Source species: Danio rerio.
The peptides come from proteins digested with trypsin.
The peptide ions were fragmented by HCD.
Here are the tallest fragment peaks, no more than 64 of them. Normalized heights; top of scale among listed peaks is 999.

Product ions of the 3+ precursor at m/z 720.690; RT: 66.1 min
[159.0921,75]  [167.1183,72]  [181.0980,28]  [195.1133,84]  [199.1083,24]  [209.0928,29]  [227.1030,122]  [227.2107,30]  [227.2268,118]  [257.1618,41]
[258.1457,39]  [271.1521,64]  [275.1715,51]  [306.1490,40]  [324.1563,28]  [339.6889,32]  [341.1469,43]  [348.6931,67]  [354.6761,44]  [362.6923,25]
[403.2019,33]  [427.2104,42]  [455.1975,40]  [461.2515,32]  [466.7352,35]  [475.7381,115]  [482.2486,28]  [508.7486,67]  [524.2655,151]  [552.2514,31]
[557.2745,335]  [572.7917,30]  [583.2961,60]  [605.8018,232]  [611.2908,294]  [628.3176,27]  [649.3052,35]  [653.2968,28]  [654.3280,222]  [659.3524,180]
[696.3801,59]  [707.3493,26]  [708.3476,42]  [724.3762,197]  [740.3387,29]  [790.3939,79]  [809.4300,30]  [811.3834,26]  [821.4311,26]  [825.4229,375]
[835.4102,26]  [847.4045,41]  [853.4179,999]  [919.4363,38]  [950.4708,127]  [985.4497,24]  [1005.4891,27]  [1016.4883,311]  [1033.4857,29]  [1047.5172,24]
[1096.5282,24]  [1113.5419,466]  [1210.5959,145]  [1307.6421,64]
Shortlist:
- GGRPNEIEPPPPEMPTWQK, probability 0.99
Modified residues: none | Formula: C96H146N26O29S | Matched intensity: 90% | Bond coverage: 13 of 18 | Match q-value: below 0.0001 | Protein match: Family with sequence similarity 98 member A (fam98a, X1WEE6) | Position in protein: 302-320 | Neutral mass: 2159.048 Da
Fragment matches:
m/z 275.17: y2
m/z 461.25: y3
m/z 659.35: y5
m/z 790.39: y6
m/z 919.44: y7
m/z 1016.49: y8
m/z 508.75: y8 2+
m/z 1113.54: y9
m/z 557.27: y9 2+
m/z 1210.60: y10
m/z 605.80: y10 2+
m/z 1307.64: y11
m/z 654.33: y11 2+
m/z 271.15: b3
m/z 482.25: b5
m/z 611.29: b6
m/z 306.15: b6 2+
m/z 724.38: b7
m/z 362.69: b7 2+
m/z 853.42: b8
m/z 427.21: b8 2+
m/z 950.47: b9
m/z 475.74: b9 2+
m/z 1047.52: b10
m/z 524.27: b10 2+
m/z 572.79: b11 2+
m/z 257.16: y2-H2O
m/z 258.15: y2-NH3
m/z 707.35: b7-NH3
m/z 835.41: b8-H2O
m/z 466.74: b9-H2O 2+
m/z 583.30: a6
m/z 696.38: a7
m/z 825.42: a8
m/z 167.12: int. PP-CO
m/z 181.10: int. PT-H2O
m/z 195.11: int. PP
m/z 199.11: int. PT
m/z 209.09: int. EP-H2O
m/z 227.10: int. EP
m/z 324.16: int. EPP
m/z 341.15: int. PNE
m/z 455.20: int. PPEM
m/z 552.25: int. PPPEM
m/z 649.31: int. PPPPEM
m/z 653.30: int. PPEMPT
m/z 159.09: immonium W